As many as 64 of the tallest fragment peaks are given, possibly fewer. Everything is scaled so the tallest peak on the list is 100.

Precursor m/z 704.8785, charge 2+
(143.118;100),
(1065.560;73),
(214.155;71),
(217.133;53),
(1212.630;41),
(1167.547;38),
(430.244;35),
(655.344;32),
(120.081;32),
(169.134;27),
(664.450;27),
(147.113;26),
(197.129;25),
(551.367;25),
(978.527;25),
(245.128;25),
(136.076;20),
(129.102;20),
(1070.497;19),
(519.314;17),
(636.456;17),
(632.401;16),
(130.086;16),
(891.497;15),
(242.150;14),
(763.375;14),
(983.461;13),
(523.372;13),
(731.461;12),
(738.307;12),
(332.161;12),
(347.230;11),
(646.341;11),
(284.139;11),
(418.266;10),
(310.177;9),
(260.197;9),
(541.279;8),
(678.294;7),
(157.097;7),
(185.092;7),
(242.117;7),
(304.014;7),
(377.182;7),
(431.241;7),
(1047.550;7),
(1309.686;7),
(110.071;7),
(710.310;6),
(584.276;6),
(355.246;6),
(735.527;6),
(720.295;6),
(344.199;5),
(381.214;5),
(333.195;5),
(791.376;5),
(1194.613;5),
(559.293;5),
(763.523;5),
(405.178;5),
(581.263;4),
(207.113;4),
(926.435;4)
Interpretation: VPFSSC[Carbamidomethyl]VLTASLK (prob. 99%)
Theoretical neutral mass: 1407.7432 Da; Error: -0.5 ppm; Matched intensity: 42%; Cleavages seen: 12 of 12; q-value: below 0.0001
Marked peaks: 120.081 immonium F | 129.102 y(1)-H2O | 130.086 y(1)-NH3 | 147.113 y(1) | 169.134 a(2) | 197.129 b(2) | 260.197 y(2) | 332.161 int(PFS) | 344.199 b(3) | 347.230 y(3) | 418.266 y(4) | 519.314 y(5) | 632.401 y(6) | 646.341 y(12)-H2O++ | 655.344 y(12)++ | 678.294 b(6) | 731.461 y(7) | 891.497 y(8) | 978.527 y(9) | 1047.550 y(10)-H2O | 1065.560 y(10) | 1194.613 y(11)-H2O | 1212.630 y(11) | 1309.686 y(12)

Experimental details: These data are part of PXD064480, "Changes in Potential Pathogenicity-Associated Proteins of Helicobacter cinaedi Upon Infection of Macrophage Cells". The sample derives from Helicobacter cinaedi CCUG 18818 = ATCC BAA-847. Recorded for this sample: strain: ATCC BAA-847. The digestion used trypsin. Instrument = Q Exactive HF.